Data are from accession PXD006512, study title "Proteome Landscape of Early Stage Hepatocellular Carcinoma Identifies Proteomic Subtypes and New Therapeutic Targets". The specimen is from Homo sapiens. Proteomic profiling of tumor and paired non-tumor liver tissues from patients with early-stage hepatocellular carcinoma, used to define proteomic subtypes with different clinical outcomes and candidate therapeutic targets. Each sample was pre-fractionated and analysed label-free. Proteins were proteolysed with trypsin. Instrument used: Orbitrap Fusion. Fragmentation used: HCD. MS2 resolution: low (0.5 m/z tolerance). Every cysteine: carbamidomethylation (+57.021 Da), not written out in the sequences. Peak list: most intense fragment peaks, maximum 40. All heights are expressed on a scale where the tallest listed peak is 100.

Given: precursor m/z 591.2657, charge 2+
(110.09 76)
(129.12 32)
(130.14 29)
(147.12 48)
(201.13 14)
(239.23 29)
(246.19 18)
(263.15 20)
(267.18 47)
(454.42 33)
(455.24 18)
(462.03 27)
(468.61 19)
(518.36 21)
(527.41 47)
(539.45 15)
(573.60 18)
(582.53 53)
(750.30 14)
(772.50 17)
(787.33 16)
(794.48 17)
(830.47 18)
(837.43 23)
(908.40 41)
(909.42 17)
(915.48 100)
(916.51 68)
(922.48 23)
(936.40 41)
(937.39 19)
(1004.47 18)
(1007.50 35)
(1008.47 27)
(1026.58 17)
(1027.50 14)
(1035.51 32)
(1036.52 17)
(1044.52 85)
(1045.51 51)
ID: HESQMDSVVK and a sodium ion in place of a proton (+21.982 Da), position not fixed by the fragments 0.90
Protein's organism: Homo sapiens
Fragment assignments: 129.12 is y1-H2O; 147.12 is y1; 239.23 is a2; 246.19 is y2; 267.18 is b2; 518.36 is b9^2+; 582.53 is prec-H2O^2+; 750.30 is b6; 837.43 is b7; 915.48 is y8; 916.51 is y8 13C; 936.40 is b8; 937.39 is b8 13C; 1026.58 is y9-H2O; 1035.51 is b9; 1036.52 is b9 13C; 1044.52 is y9; 1045.51 is y9 13C